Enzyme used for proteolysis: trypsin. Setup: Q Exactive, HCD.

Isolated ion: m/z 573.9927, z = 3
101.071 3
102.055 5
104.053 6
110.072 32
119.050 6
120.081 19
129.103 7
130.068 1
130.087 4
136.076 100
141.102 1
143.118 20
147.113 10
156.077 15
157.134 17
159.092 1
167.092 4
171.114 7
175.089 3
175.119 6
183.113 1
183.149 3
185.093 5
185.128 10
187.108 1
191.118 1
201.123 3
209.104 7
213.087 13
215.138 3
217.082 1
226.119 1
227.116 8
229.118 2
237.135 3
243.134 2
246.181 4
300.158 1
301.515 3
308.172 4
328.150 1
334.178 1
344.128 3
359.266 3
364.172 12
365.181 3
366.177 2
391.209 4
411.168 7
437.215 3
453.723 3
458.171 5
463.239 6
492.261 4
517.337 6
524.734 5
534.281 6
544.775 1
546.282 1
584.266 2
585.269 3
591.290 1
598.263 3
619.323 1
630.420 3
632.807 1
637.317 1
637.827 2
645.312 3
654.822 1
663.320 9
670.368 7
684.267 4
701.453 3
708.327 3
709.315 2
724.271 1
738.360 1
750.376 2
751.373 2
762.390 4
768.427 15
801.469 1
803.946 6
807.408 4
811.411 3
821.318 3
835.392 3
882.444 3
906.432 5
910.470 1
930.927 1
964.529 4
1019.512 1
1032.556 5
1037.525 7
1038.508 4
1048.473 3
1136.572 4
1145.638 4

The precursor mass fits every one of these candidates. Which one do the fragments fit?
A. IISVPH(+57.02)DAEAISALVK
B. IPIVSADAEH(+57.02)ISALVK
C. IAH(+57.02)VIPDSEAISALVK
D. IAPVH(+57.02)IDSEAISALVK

Candidate D. Match counts for b and y ions: 8 for A, 6 for B, 11 for C and 13 for D.

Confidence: probable, 90%
Explained peaks: 102.055 (imm(E)); 110.072 (imm(H)); 129.103 (y1-H2O); 130.087 (y1-NH3); 147.113 (y1); 157.134 (a2); 185.128 (b2); 246.181 (y2); 359.266 (y3); 391.209 (PVH(+57.02) internal); 517.337 (y5); 619.323 (PVH(+57.02)ID internal); 630.420 (y6); 670.368 (y12++); 701.453 (y7); 768.427 (y14++); 803.946 (y15++); 1019.512 (b9); 1032.556 (y10); 1145.638 (y11)